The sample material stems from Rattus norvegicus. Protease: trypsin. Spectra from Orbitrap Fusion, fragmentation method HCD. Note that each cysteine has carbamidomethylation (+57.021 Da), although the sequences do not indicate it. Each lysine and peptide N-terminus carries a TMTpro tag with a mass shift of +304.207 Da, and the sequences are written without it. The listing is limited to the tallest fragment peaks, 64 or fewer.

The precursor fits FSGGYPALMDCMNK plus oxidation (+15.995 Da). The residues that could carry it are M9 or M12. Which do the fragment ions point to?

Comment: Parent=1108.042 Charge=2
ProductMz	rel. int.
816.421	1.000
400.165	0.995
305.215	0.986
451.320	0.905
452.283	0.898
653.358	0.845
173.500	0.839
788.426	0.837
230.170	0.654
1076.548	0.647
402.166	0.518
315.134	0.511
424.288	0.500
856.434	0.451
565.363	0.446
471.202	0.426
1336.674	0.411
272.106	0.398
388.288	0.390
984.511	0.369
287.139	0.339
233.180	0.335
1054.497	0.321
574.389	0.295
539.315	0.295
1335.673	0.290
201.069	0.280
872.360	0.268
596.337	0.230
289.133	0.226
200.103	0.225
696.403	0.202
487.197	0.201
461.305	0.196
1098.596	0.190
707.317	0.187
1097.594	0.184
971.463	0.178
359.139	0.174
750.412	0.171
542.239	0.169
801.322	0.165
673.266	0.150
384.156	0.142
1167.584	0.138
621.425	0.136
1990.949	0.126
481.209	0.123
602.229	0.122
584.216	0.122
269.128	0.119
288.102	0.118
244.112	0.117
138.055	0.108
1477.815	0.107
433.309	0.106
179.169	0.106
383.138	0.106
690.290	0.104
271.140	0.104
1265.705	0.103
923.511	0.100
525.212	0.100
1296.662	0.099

The ions y3 at 696.403, y4 at 856.434 and y5 at 971.463 fit M9 and not M12. The modification is located at M9, i.e. FSGGYPALM[Oxidation]DCMNK.

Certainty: 99%
Fragment ions: 305.22 is intact tag; 424.29 is a1; 433.31 is y1-H2O; 451.32 is y1; 452.28 is b1; 539.32 is b2; 565.36 is y2; 596.34 is b3; 653.36 is b4; 696.40 is y3; 788.43 is a5; 816.42 is b5; 856.43 is y4; 971.46 is y5; 984.51 is b7; 1054.50 is y6-CH4SO; 1097.59 is b8; 1098.60 is b8 M+1; 1167.58 is y7-CH4SO; 1335.67 is y9-CH4SO; 1336.67 is y9-CH4SO M+1